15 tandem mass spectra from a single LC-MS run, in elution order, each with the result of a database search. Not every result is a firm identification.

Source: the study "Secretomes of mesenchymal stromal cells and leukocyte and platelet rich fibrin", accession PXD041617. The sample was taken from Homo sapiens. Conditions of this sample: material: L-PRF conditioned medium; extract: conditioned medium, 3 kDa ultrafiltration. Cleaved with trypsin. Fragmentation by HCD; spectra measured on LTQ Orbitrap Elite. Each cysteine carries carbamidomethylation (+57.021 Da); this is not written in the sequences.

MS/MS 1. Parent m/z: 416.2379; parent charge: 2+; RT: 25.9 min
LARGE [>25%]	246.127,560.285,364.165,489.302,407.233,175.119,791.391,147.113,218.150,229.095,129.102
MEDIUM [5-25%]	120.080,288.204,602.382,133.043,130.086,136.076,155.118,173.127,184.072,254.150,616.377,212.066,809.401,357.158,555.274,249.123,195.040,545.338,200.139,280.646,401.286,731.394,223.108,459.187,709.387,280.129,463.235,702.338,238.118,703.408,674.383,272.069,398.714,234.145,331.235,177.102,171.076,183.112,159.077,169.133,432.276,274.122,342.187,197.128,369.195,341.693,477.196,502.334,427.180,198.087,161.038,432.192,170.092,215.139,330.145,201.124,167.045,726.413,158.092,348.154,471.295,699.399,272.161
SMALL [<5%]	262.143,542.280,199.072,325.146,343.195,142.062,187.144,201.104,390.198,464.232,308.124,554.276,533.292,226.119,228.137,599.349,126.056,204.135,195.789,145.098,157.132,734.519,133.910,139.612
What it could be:
* QSNTILR, probability 0.90
Marked peaks: 175.119 y_1 +R | 288.204 y_2 +L | 401.286 y_3 +I | 502.334 y_4 +T | 616.377 y_5 +N | 703.408 y_6 +S | 158.092 y_1-NH3 | 599.349 y_5-NH3 | 198.087 b_2-H2O | 199.072 b_2-NH3 | 407.233 precursor-H2O^2

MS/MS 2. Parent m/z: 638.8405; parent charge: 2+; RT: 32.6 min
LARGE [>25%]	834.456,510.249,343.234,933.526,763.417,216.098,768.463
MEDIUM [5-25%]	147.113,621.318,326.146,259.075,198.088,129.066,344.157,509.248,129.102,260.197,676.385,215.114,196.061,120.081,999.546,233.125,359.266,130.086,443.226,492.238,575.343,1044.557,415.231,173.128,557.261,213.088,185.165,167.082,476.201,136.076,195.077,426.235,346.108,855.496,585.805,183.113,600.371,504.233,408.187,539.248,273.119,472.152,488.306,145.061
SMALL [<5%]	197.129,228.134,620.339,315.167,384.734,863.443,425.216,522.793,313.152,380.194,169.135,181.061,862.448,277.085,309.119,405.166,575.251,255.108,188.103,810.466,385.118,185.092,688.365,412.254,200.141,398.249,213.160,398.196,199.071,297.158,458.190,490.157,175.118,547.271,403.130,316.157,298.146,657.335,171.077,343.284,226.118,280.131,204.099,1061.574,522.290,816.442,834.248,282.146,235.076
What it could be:
* AGSQVASTSEVLK, probability 0.99
Marked peaks: 147.113 y_1 +K | 260.197 y_2 +L | 359.266 y_3 +V | 488.306 y_4 +E | 575.343 y_5 +S | 676.385 y_6 +T | 763.417 y_7 +S | 834.456 y_8 +A | 933.526 y_9 +V | 1061.574 y_10 +Q | 129.066 b_2 +AG | 216.098 b_3 +S | 344.157 b_4 +Q | 443.226 b_5 +V | 129.102 y_1-H2O | 130.086 y_1-NH3 | 816.442 y_8-H2O | 1044.557 y_10-NH3 | 522.290 y_10-H2O^2 | 198.088 b_3-H2O | 326.146 b_4-H2O | 425.216 b_5-H2O | 188.103 a_3 | 415.231 a_5 | 145.061 internal-GS | 185.165 internal-VL-CO | 200.141 internal-QV-CO | 213.160 internal-VL | 228.134 internal-QV | 255.108 internal-GSQ-H2O | 273.119 internal-GSQ | 297.158 internal-SQV-H2O | 315.167 internal-SQV

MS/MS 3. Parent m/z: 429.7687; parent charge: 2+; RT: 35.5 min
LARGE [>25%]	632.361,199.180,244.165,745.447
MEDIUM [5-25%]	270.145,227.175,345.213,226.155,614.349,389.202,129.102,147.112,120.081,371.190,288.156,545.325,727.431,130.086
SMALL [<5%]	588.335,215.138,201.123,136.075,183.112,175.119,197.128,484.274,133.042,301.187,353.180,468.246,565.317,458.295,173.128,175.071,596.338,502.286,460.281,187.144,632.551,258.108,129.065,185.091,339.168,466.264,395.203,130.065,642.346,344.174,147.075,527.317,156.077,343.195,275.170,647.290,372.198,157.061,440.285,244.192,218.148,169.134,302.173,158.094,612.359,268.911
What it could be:
* IISSLTPK, probability 0.99
Marked peaks: 147.112 y_1 +K | 244.165 y_2 +P | 345.213 y_3 +T | 458.295 y_4 +L | 545.325 y_5 +S | 632.361 y_6 +S | 745.447 y_7 +I | 227.175 b_2 +II | 129.102 y_1-H2O | 130.086 y_1-NH3 | 226.155 y_2-H2O | 440.285 y_4-H2O | 527.317 y_5-H2O | 614.349 y_6-H2O | 727.431 y_7-H2O | 199.180 a_2 | 147.075 internal-SS-CO | 157.061 internal-SS-H2O | 173.128 internal-IS-CO | 175.071 internal-SS | 183.112 internal-IS-H2O | 187.144 internal-LT-CO | 197.128 internal-LT-H2O | 201.123 internal-IS | 215.138 internal-LT | 270.145 internal-ISS-H2O | 288.156 internal-ISS | 302.173 internal-SLT | 389.202 internal-SSLT

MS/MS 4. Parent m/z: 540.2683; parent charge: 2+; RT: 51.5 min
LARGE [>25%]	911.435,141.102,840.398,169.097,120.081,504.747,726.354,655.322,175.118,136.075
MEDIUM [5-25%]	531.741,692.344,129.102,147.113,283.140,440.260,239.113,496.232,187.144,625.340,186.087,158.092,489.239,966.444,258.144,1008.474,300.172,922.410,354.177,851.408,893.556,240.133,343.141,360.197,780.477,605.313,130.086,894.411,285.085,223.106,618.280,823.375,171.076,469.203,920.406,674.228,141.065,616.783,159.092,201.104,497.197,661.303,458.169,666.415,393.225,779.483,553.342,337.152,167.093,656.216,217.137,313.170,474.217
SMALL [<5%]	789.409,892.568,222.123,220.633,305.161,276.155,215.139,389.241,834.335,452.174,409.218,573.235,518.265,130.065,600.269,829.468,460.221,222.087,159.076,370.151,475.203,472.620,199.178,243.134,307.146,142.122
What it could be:
* APANADFAFR, probability 0.99
Marked peaks: 175.118 y_1 +R | 393.225 y_3 +AF | 655.322 y_5 +DF | 726.354 y_6 +A | 840.398 y_7 +N | 911.435 y_8 +A | 504.747 y_9^2 +P | 169.097 b_2 +AP | 240.133 b_3 +A | 354.177 b_4 +N | 158.092 y_1-NH3 | 305.161 y_2-NH3 | 823.375 y_7-NH3 | 894.411 y_8-NH3 | 496.232 y_9-NH3^2 | 222.123 b_3-H2O | 337.152 b_4-NH3 | 141.102 a_2 | 186.087 internal-AN | 283.140 internal-PAN | 469.203 internal-PANAD | 120.081 imm F

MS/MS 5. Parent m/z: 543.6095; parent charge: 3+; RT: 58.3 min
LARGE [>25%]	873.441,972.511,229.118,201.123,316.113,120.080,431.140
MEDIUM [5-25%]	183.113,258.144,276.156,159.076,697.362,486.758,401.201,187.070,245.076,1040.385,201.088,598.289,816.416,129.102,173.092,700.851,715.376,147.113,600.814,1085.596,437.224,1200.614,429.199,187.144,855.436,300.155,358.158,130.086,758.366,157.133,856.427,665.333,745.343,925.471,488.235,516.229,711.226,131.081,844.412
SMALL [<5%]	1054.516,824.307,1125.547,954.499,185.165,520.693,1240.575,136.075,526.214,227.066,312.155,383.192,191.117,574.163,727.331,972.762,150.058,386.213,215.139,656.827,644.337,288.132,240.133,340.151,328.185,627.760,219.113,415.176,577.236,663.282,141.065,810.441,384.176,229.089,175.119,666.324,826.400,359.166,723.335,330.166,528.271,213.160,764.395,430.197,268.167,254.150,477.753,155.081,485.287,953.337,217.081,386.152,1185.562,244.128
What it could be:
* LDAEDIVGTARPDEK, probability 0.99
Marked peaks: 147.113 y_1 +K | 276.156 y_2 +E | 488.235 y_4 +PD | 644.337 y_5 +R | 715.376 y_6 +A | 816.416 y_7 +T | 873.441 y_8 +G | 437.224 y_8^2 | 972.511 y_9 +V | 486.758 y_9^2 | 1085.596 y_10 +I | 1200.614 y_11 +D | 600.814 y_11^2 | 665.333 y_12^2 +E | 700.851 y_13^2 +A | 758.366 y_14^2 +D | 229.118 b_2 +LD | 300.155 b_3 +A | 429.199 b_4 +E | 129.102 y_1-H2O | 130.086 y_1-NH3 | 258.144 y_2-H2O | 697.362 y_6-H2O | 855.436 y_8-H2O | 954.499 y_9-H2O | 477.753 y_9-H2O^2 | 656.827 y_12-NH3^2 | 526.214 b_5-H2O | 201.123 a_2 | 401.201 a_4 | 131.081 internal-GT-CO | 141.065 internal-GT-H2O | 155.081 internal-TA-H2O | 159.076 internal-GT | 173.092 internal-TA | 185.165 internal-IV-CO | 187.070 internal-DA | 201.088 internal-AE | 213.160 internal-IV | 217.081 internal-ED-CO | 227.066 internal-ED-H2O | 245.076 internal-ED | 316.113 internal-DAE | 328.185 internal-DIV | 340.151 internal-EDI-H2O | 358.158 internal-EDI | 386.213 internal-GTAR | 431.140 internal-DAED

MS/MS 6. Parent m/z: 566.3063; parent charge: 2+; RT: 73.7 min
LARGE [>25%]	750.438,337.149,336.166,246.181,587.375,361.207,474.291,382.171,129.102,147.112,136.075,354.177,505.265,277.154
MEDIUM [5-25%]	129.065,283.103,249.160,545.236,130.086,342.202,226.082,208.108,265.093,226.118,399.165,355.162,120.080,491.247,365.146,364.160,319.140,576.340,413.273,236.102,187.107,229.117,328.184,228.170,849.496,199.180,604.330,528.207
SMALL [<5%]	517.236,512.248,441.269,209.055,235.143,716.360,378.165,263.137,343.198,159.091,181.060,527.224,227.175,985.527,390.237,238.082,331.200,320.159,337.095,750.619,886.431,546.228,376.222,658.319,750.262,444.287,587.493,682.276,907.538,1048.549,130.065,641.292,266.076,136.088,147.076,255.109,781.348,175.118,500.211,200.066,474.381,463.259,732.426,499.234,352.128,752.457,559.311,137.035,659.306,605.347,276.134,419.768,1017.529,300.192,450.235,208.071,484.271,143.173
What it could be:
* (pyro)-ENGVYLIDVK, probability 0.65
Marked peaks: 147.112 y_1 +K | 246.181 y_2 +V | 361.207 y_3 +D | 474.291 y_4 +I | 587.375 y_5 +L | 750.438 y_6 +Y | 226.082 b_2 +(pyro)-EN | 283.103 b_3 +G | 382.171 b_4 +V | 545.236 b_5 +Y | 658.319 b_6 +L | 886.431 b_8 +ID | 129.102 y_1-H2O | 130.086 y_1-NH3 | 228.170 y_2-H2O | 343.198 y_3-H2O | 732.426 y_6-H2O | 208.071 b_2-H2O | 209.055 b_2-NH3 | 265.093 b_3-H2O | 266.076 b_3-NH3 | 364.160 b_4-H2O | 365.146 b_4-NH3 | 527.224 b_5-H2O | 528.207 b_5-NH3 | 641.292 b_6-NH3 | 255.109 a_3 | 354.177 a_4 | 517.236 a_5 | 199.180 internal-LI-CO | 227.175 internal-LI | 229.117 internal-ID | 235.143 internal-VY-CO | 249.160 internal-YL-CO | 263.137 internal-VY | 277.154 internal-YL | 320.159 internal-GVY | 328.184 internal-IDV | 342.202 internal-LID | 376.222 internal-VYL | 390.237 internal-YLI | 441.269 internal-LIDV | 505.265 internal-YLID | 136.075 imm Y

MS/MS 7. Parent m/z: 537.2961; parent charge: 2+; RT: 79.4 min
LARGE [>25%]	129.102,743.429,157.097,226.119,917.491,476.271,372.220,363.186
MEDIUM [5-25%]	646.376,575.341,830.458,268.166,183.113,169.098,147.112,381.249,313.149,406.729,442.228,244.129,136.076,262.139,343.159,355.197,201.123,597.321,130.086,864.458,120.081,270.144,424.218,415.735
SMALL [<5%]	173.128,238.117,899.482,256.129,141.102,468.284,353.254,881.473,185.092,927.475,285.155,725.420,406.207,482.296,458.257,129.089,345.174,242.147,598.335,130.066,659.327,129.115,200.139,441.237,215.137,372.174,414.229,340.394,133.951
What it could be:
* (carb)-LSSPAVITDK, probability 0.85
Marked peaks: 147.112 y_1 +K | 262.139 y_2 +D | 363.186 y_3 +T | 476.271 y_4 +I | 575.341 y_5 +V | 646.376 y_6 +A | 743.429 y_7 +P | 372.220 y_7^2 | 830.458 y_8 +S | 415.735 y_8^2 | 917.491 y_9 +S | 157.097 b_1 +(carb)-L | 244.129 b_2 +S | 927.475 b_9 | 130.086 y_1-NH3 | 345.174 y_3-H2O | 458.257 y_4-H2O | 725.420 y_7-H2O | 406.729 y_8-H2O^2 | 899.482 y_9-H2O | 226.119 b_2-H2O | 313.149 b_3-H2O | 129.102 a_1 | 141.102 internal-PA-CO | 169.098 internal-PA | 185.092 internal-SP | 215.137 internal-IT | 238.117 internal-SPA-H2O | 256.129 internal-SPA | 268.166 internal-PAV | 343.159 internal-SSPA | 355.197 internal-SPAV | 381.249 internal-PAVI | 482.296 internal-PAVIT | 597.321 internal-PAVITD

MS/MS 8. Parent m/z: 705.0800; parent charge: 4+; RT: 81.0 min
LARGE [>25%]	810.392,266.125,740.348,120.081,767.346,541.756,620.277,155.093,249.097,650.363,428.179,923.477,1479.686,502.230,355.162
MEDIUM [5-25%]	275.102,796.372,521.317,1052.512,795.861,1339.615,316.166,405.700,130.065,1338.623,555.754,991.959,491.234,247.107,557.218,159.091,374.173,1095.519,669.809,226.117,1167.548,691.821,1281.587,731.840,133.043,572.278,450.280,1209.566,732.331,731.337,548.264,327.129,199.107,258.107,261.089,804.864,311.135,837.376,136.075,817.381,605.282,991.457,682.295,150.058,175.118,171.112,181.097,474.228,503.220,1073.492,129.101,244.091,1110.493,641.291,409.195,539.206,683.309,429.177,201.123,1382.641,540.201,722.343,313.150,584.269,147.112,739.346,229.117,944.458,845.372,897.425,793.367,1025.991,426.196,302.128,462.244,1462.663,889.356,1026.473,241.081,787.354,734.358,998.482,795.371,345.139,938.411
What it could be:
* HQPQEFPT(-h2o)YVEPTNDEICEAFRK, probability 0.85
Marked peaks: 147.112 y_1 +K | 450.280 y_3 +FR | 521.317 y_4 +A | 650.363 y_5 +E | 810.392 y_6 +C | 405.700 y_6^2 | 923.477 y_7 +I | 462.244 y_7^2 | 1052.512 y_8 +E | 1167.548 y_9 +D | 584.269 y_9^2 | 1281.587 y_10 +N | 641.291 y_10^2 | 1382.641 y_11 +T | 691.821 y_11^2 | 1479.686 y_12 +P | 740.348 y_12^2 | 804.864 y_13^2 +E | 1025.991 y_17^2 | 266.125 b_2 +HQ | 491.234 b_4 +PQ | 620.277 b_5 +E | 767.346 b_6 +F | 474.228 b_8^2 +PT(-h2o) | 1110.493 b_9 +Y | 555.754 b_9^2 | 1209.566 b_10 +V | 605.282 b_10^2 | 1338.623 b_11 +E | 669.809 b_11^2 | 129.101 y_1-H2O | 793.367 y_6-NH3 | 683.309 y_11-NH3^2 | 1462.663 y_12-NH3 | 731.337 y_12-H2O^2 | 731.840 y_12-NH3^2 | 795.861 y_13-H2O^2 | 249.097 b_2-NH3 | 302.128 b_5-NH3^2 | 817.381 b_14-NH3^2 | 171.112 internal-PT-CO | 181.097 internal-PT(-h2o) | 199.107 internal-PT | 201.123 internal-VE-CO | 226.117 internal-QP | 229.117 internal-VE | 247.107 internal-T(-h2o)Y | 258.107 internal-QE | 313.150 internal-PTN | 355.162 internal-PQE | 374.173 internal-EFP | 428.179 internal-PTND | 502.230 internal-PQEF | 557.218 internal-PTNDE | 120.081 imm F | 133.043 imm C(cam) | 136.075 imm Y | 1339.615 b_11 isotope

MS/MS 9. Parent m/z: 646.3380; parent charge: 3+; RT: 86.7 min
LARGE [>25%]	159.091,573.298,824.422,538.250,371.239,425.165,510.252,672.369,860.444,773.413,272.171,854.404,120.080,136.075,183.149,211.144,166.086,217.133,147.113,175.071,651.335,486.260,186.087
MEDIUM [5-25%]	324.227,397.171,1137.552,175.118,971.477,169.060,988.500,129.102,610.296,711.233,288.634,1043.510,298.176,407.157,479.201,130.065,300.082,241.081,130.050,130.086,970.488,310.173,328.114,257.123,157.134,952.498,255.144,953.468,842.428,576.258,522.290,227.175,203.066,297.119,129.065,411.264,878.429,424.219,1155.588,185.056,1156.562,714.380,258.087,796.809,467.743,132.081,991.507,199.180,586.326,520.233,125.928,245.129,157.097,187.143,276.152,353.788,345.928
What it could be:
* EES(-h2o)PLLIGQQSTVSDVPR, probability 0.40
* EE(-h2o)SPLLIGQQSTVSDVPR, probability 0.25
* E(-h2o)ESPLLIGQQSTVSDVPR, probability 0.20
These differ only in where the modification sits.
Marked peaks, assuming the first: 175.118 y_1 +R | 272.171 y_2 +P | 371.239 y_3 +V | 573.298 y_5 +SD | 672.369 y_6 +V | 773.413 y_7 +T | 860.444 y_8 +S | 988.500 y_9 +Q | 328.114 b_3 +EES(-h2o) | 425.165 b_4 +P | 538.250 b_5 +L | 651.335 b_6 +L | 255.144 y_2-NH3 | 842.428 y_8-H2O | 970.488 y_9-H2O | 971.477 y_9-NH3 | 1156.562 y_11-NH3 | 241.081 b_2-H2O | 407.157 b_4-H2O | 520.233 b_5-H2O | 397.171 a_4 | 510.252 a_5 | 324.227 internal-PLL

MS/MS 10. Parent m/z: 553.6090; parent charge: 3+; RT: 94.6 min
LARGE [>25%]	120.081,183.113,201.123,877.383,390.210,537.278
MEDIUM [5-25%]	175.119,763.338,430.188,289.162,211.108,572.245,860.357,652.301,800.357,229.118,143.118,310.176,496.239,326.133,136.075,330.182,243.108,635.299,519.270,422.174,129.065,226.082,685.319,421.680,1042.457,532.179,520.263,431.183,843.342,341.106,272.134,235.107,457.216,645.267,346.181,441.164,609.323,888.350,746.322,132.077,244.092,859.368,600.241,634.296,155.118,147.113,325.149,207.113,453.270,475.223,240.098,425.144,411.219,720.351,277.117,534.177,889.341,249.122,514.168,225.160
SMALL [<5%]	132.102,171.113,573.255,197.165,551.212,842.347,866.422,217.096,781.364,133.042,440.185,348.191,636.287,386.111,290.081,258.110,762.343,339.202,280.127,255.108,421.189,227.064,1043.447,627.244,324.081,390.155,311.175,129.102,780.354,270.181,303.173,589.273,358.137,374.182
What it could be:
* FSLVGIGGQDLN(-nh3)EGNR, probability 0.75
Marked peaks: 175.119 y_1 +R | 289.162 y_2 +N | 346.181 y_3 +G | 475.223 y_4 +E | 572.245 y_5 +N(-nh3) | 685.319 y_6 +L | 800.357 y_7 +D | 1042.457 y_10 +GGQ | 235.107 b_2 +FS | 348.191 b_3 +L | 272.134 y_2-NH3 | 457.216 y_4-H2O | 217.096 b_2-H2O | 330.182 b_3-H2O | 207.113 a_2 | 243.108 internal-GGQ | 270.181 internal-LVG | 326.133 internal-DLN(-nh3) | 358.137 internal-GGQD | 120.081 imm F

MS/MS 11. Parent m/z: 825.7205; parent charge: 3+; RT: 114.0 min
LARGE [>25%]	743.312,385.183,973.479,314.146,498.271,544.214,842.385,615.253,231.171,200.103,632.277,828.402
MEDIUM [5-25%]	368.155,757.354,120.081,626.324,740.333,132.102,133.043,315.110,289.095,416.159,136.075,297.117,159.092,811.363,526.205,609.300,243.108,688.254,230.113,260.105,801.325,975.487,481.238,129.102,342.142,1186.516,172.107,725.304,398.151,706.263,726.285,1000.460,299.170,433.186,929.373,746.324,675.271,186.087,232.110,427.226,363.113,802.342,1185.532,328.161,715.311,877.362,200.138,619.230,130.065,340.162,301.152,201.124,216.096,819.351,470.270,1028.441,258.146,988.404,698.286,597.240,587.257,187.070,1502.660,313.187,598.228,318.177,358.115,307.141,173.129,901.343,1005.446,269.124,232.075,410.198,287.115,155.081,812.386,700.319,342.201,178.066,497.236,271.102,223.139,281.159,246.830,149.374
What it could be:
* ANQAIQMACQSLGEPGCTQAQVL, probability 0.90
Marked peaks: 132.102 y_1 +L | 231.171 y_2 +V | 973.479 y_9 | 186.087 b_2 +AN | 314.146 b_3 +Q | 385.183 b_4 +A | 498.271 b_5 +I | 626.324 b_6 +Q | 828.402 b_8 +MA | 1502.660 b_14 | 342.201 y_3-NH3 | 297.117 b_3-NH3 | 368.155 b_4-NH3 | 481.238 b_5-NH3 | 609.300 b_6-NH3 | 740.333 b_7-NH3 | 470.270 a_5 | 258.146 internal-SLG | 299.170 internal-AQV | 301.152 internal-TQA | 313.187 internal-QAI | 315.110 internal-PGC | 328.161 internal-QAQ | 363.113 internal-MAC | 416.159 internal-PGCT | 544.214 internal-PGCTQ | 615.253 internal-PGCTQA | 133.043 imm C(cam)

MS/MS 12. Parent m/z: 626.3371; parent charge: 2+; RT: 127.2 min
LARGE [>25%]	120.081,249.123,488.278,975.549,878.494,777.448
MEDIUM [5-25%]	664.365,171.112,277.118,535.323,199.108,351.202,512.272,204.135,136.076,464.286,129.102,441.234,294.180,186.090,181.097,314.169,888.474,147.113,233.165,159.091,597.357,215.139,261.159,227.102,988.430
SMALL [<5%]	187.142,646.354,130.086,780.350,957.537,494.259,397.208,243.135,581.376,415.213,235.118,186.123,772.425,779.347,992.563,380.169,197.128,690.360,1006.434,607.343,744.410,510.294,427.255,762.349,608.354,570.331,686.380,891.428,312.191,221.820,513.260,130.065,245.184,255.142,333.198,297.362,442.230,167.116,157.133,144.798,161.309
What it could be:
* FEPTLEALFGK, probability 0.99
Marked peaks: 147.113 y_1 +K | 204.135 y_2 +G | 351.202 y_3 +F | 464.286 y_4 +L | 535.323 y_5 +A | 664.365 y_6 +E | 777.448 y_7 +L | 878.494 y_8 +T | 975.549 y_9 +P | 488.278 y_9^2 | 277.118 b_2 +FE | 129.102 y_1-H2O | 130.086 y_1-NH3 | 186.123 y_2-H2O | 646.354 y_6-H2O | 957.537 y_9-H2O | 249.123 a_2 | 171.112 internal-PT-CO | 181.097 internal-PT-H2O | 187.142 internal-TL-CO | 197.128 internal-TL-H2O | 199.108 internal-PT | 215.139 internal-TL | 227.102 internal-EP | 233.165 internal-LF-CO | 243.135 internal-LE | 261.159 internal-LF | 294.180 internal-PTL-H2O | 312.191 internal-PTL | 314.169 internal-LEA | 427.255 internal-LEAL | 441.234 internal-EPTL | 512.272 internal-PTLEA | 120.081 imm F

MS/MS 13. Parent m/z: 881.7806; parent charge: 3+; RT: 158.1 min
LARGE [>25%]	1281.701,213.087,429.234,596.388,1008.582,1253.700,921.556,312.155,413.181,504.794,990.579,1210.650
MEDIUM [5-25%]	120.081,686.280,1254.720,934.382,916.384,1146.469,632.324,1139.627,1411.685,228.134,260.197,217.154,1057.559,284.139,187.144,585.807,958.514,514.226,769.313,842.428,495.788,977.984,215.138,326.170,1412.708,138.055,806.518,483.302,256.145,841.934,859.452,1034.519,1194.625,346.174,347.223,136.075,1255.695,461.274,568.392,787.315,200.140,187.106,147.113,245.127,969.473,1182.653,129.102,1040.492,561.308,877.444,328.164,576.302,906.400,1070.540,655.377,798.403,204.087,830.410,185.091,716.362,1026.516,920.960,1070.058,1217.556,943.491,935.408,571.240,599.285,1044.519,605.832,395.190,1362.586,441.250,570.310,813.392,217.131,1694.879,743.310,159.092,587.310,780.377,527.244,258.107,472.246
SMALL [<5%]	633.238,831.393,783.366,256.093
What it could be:
* RVINLPLDSMAAPWETGDTFPDVV, probability 0.90
Marked peaks: 217.154 y_2 +VV | 429.234 y_4 +PD | 576.302 y_5 +F | 483.302 b_4 | 596.388 b_5 +L | 347.223 b_6^2 +P | 806.518 b_7 +L | 921.556 b_8 +D | 461.274 b_8^2 | 1008.582 b_9 +S | 504.794 b_9^2 | 1139.627 b_10 +M | 570.310 b_10^2 | 1210.650 b_11 +A | 605.832 b_11^2 | 1281.701 b_12 +A | 1034.519 b_19^2 | 831.393 y_8-H2O | 120.081 b_2-NH3^2 | 990.579 b_9-H2O | 495.788 b_9-H2O^2 | 561.308 b_10-H2O^2 | 568.392 a_5 | 1253.700 a_12 | 312.155 internal-PDV | 326.170 internal-PLD | 328.164 internal-TFP-H2O | 346.174 internal-TFP | 413.181 internal-PWE | 514.226 internal-PWET | 686.280 internal-PWETGD | 159.092 imm W

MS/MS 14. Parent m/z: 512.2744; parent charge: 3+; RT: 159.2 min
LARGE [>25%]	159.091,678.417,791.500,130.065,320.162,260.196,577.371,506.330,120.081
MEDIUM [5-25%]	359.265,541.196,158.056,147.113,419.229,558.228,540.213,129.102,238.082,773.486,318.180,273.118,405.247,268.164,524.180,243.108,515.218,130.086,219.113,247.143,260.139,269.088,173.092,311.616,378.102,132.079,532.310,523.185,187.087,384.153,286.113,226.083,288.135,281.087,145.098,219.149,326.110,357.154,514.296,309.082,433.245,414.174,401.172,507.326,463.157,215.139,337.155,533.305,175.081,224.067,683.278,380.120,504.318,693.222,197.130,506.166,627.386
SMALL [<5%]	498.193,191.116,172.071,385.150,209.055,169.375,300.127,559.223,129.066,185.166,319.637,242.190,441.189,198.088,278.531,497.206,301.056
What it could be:
* (carb)-NQGNTWLTAFVLK, probability 0.85
Marked peaks: 147.113 y_1 +K | 260.196 y_2 +L | 359.265 y_3 +V | 506.330 y_4 +F | 577.371 y_5 +A | 678.417 y_6 +T | 791.500 y_7 +L | 158.056 b_1 +(carb)-N | 286.113 b_2 +Q | 558.228 b_5 +GNT | 129.102 y_1-H2O | 130.086 y_1-NH3 | 773.486 y_7-H2O | 269.088 b_2-NH3 | 326.110 b_3-NH3 | 540.213 b_5-H2O | 541.196 b_5-NH3 | 145.098 internal-TA-CO | 172.071 internal-GN | 173.092 internal-TA | 191.116 internal-AF-CO | 197.130 internal-LT-H2O | 215.139 internal-LT | 219.113 internal-AF | 219.149 internal-FV-CO | 247.143 internal-FV | 260.139 internal-TW-CO | 273.118 internal-GNT | 288.135 internal-TW | 300.127 internal-QGN | 318.180 internal-AFV | 320.162 internal-TAF | 419.229 internal-TAFV | 433.245 internal-LTAF | 120.081 imm F | 159.091 imm W

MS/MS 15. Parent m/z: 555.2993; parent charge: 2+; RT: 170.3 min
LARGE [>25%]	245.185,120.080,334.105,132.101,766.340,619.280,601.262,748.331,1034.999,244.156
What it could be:
* DM(ox)ALTAFVLI, probability 0.99
Marked peaks: 132.101 y_1 +I | 245.185 y_2 +L | 334.105 b_3 +DM(ox)A | 766.340 b_7 | 601.262 b_6-H2O | 748.331 b_7-H2O | 120.080 imm F